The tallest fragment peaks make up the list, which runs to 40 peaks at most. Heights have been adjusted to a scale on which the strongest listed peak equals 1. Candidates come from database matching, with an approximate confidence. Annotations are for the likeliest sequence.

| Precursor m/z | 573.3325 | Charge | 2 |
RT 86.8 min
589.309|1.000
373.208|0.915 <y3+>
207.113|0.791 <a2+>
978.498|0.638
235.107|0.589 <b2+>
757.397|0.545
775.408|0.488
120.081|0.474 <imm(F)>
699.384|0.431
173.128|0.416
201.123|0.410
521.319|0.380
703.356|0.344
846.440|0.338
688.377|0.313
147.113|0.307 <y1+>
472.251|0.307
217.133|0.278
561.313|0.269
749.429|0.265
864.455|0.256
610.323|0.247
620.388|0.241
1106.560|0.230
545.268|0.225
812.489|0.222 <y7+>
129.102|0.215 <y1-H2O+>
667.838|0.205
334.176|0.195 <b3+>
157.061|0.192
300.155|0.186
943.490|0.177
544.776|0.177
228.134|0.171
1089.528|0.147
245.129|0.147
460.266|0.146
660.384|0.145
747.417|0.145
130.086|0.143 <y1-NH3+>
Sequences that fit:
  SFVINIVPEK (almost certain)
Modified residues: none | Molecular formula: C54H88N12O15 | Precursor mass error: +1.1 ppm | Explained intensity: 29% | Bonds covered: 4 of 9 | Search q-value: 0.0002 | Protein's organism: Mus musculus | Neutral mass: 1144.650 Da | Order not shown by the fragments: S1-F2, I4-V7, P8-E9
Probable second peptide in the scan: GRVFEVSLADLQNDEVAFRK (4+), giving b4+ 460.266, y4+ 521.319, b5+ 589.309, y5+ 620.388, b6+ 688.377, y6+ 749.429, b7+ 775.408, y7+ 864.455, y8+ 978.498, y9+ 1106.560

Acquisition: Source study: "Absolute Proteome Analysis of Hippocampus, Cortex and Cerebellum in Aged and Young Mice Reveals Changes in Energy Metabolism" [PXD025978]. Species: Mus musculus. Experimental condition: strain: C57BL/10J; extract: SDS lysate, MED FASP LysC and trypsin digest. Digested with trypsin. Instrument: Q Exactive HF; fragmentation: HCD.